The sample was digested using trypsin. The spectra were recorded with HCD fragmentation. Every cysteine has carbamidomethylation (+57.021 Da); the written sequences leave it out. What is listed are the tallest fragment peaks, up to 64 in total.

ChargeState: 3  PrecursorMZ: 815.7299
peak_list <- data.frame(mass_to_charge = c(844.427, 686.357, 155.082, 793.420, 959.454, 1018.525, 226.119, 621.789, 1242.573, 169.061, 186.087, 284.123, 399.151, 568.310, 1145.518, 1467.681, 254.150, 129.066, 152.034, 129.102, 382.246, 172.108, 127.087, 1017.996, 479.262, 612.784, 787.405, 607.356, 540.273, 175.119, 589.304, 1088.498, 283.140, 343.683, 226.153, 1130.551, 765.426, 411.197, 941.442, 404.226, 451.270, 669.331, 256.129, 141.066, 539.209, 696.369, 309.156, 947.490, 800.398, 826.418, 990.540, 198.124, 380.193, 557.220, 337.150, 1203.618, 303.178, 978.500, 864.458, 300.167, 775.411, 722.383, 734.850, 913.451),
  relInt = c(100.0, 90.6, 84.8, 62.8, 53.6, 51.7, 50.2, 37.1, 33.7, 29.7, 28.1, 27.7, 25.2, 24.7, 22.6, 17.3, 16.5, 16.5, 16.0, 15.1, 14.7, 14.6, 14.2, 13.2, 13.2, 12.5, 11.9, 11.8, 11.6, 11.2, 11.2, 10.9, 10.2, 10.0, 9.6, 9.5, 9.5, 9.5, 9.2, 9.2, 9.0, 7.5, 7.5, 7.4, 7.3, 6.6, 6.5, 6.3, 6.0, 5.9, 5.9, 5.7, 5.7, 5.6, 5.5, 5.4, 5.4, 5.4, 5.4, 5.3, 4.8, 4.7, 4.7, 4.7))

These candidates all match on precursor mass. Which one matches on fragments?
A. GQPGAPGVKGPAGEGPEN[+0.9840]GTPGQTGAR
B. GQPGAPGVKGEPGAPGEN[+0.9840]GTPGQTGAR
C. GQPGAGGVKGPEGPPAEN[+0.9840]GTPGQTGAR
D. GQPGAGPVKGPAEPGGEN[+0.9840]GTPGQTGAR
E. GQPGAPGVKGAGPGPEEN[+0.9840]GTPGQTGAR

Candidate B, GQPGAPGVKGEPGAPGEN[+0.9840]GTPGQTGAR. Series b and y, matched ions: 18 for A, 21 for B, 15 for C, 16 for D and 16 for E.

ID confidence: almost certain
Peaks accounted for: [(844.427, "y9"), (686.357, "y7"), (155.082, "internal PG"), (959.454, "y10"), (226.119, "internal QP"), (621.789, "y13^2"), (1242.573, "y13"), (169.061, "b2-NH3"), (186.087, "b2"), (284.123, "internal GEP"), (399.151, "internal PGEN[+0.9840]"), (568.310, "internal PGVKGE"), (1145.518, "y12"), (1467.681, "y16"), (254.150, "internal PGV"), (129.066, "internal GA"), (382.246, "internal PGVK"), (127.087, "internal PG-CO"), (1017.996, "y22^2"), (479.262, "internal PGAPGV"), (612.784, "y13-H2O^2"), (787.405, "y8"), (175.119, "y1"), (589.304, "y6"), (1088.498, "y11"), (283.140, "b3"), (343.683, "y7^2"), (1130.551, "y25^2"), (411.197, "b5"), (941.442, "y10-H2O"), (404.226, "y4"), (669.331, "y7-NH3"), (256.129, "internal GTP"), (826.418, "y9-H2O"), (198.124, "internal QP-CO"), (380.193, "internal PGAPG"), (557.220, "internal PGEN[+0.9840]GT"), (1203.618, "b14"), (303.178, "y3"), (978.500, "b11"), (775.411, "b9-NH3")]